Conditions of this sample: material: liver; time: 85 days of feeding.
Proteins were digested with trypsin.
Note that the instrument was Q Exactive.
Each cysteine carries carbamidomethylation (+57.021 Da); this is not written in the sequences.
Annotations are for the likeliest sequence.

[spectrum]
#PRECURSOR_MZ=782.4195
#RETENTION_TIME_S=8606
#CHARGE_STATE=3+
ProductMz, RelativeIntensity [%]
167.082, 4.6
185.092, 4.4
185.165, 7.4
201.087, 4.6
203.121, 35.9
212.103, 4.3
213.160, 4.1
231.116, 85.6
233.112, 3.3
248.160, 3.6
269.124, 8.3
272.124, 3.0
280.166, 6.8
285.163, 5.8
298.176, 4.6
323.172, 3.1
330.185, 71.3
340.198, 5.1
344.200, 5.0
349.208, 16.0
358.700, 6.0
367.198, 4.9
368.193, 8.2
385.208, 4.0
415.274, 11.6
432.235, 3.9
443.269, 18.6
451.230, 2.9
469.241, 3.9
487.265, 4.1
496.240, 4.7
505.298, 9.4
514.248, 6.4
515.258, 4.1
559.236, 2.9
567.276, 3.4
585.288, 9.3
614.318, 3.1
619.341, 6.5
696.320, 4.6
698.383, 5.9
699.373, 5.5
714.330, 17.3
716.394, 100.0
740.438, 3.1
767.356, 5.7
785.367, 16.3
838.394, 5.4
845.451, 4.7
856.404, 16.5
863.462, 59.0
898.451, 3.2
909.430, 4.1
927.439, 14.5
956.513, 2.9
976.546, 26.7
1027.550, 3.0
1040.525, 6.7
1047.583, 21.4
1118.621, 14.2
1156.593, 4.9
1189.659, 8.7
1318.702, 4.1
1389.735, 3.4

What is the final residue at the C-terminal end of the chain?
Lysine, written K.

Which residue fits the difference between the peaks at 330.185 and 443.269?
The interval measures 113.084 and matches leucine or isoleucine (L/I), residue mass 113.084.

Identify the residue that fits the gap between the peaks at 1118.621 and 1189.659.
The gap comes to 71.038. The residue that fits is alanine (A), residue mass 71.037.

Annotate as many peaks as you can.
167.082 → internal PS-H2O
185.092 → internal PS
185.165 → internal VI-CO
201.087 → internal EA
203.121 → a2
212.103 → internal PN
213.160 → internal VI
231.116 → b2
248.160 → y2
269.124 → internal PNG
272.124 → internal AEA
280.166 → internal IPS-H2O
298.176 → internal IPS
330.185 → b3
344.200 → internal MVI
349.208 → y3
358.700 → y7(2+)
368.193 → internal PNGV
385.208 → internal PSLS
415.274 → a4
432.235 → y8(2+)
443.269 → b4
469.241 → internal PNGVT
505.298 → y5
514.248 → internal PSLSE
585.288 → internal PSLSEA
619.341 → y6
698.383 → y7-H2O
699.373 → y7-NH3
716.394 → y7
740.438 → b7
845.451 → y8-H2O
863.462 → y8
956.513 → b9
976.546 → y9
1027.550 → b10
1047.583 → y10
1118.621 → y11
1156.593 → b11
1189.659 → y12
1318.702 → y13
1389.735 → y14

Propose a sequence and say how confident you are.
#1 VMVIPSLSEAEAAALFPNGVTTK: 99%

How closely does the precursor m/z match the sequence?
From the calculated m/z, 782.4189, an error of +0.8 ppm follows.